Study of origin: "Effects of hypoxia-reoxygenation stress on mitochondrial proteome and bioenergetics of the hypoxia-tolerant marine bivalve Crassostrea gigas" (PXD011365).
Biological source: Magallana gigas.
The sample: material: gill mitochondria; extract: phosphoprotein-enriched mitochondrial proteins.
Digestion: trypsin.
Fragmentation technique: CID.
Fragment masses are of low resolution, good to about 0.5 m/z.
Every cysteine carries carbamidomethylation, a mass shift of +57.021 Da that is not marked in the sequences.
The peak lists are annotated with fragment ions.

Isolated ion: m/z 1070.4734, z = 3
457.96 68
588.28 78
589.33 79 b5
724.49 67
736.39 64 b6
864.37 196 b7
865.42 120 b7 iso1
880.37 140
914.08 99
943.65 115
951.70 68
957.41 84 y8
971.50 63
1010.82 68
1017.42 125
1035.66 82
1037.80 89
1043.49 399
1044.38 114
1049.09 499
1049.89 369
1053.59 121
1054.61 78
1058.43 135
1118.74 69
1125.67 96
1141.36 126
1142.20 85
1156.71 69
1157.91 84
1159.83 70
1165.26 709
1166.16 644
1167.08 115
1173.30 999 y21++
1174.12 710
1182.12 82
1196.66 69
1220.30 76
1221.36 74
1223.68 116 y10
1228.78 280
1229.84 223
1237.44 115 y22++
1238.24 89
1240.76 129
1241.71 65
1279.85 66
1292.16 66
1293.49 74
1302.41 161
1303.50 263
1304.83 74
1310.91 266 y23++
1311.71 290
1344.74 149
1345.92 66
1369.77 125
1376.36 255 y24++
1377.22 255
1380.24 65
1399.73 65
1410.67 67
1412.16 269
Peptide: CPEAMFQPSFLGM[+15.9949]ESSGIHETTYNSIMK via the M+1 peak [very low] or CPEAMFQ[+0.9840]PSFLGM[+15.9949]ESSGIHETTYNSIMK [very low] or CPEAMFQ[+0.9840]PSFLGM[+15.9949]ESSGLHETTYNSIMK [very low] or CPEAMFQPSFLGM[+15.9949]ESSGIHETTYN[+0.9840]SIMK [very low]